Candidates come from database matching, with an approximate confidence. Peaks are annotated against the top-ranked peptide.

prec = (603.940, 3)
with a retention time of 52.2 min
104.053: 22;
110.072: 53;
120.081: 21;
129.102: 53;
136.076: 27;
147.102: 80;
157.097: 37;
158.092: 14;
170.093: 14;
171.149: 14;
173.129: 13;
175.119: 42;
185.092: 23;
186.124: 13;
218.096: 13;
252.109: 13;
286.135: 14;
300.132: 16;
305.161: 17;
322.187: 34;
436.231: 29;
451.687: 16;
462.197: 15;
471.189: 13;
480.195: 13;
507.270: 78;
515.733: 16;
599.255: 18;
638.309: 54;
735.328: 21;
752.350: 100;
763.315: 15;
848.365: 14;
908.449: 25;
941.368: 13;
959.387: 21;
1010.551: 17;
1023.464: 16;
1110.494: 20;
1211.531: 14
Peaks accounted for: {"y1 +R": 175.119, "y2 +F": 322.187, "y3 +N": 436.231, "y4 +A": 507.270, "y5 +M": 638.309, "y6 +N": 752.350, "y8 +GV": 908.449, "y9 +N(deam)": 1023.464, "y10 +S": 1110.494, "y11 +T": 1211.531, "b2 +PS": 185.092, "b4 +YN": 462.197, "b5 +H": 599.255, "b5(2+)": 300.132, "b8(2+) +TSN(deam)": 451.687, "b9 +G": 959.387, "b9(2+)": 480.195, "y1-17": 158.092, "y2-17": 305.161, "y6-17": 735.328, "y15-17(2+)": 848.365, "b9-18": 941.368, "b9-18(2+)": 471.189, "a2": 157.097, "int. NH": 252.109, "M immonium": 104.053, "H immonium": 110.072, "F immonium": 120.081, "Y immonium": 136.076}
Peptide: PSYNHTSN(deam)GVNMANFR
Estimated confidence: 0.99
PTMs: deamidation on N8
Calculated mass: 1808.7900 Da
Share of listed intensity explained: 75%
Bonds covered: 13 of 15
Residues whose order the peaks leave open: P1-S2, Y3-N4

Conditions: Species: Chlamydomonas reinhardtii. Digestion was done with trypsin. Recorded with HCD fragmentation (instrument: Q Exactive HF).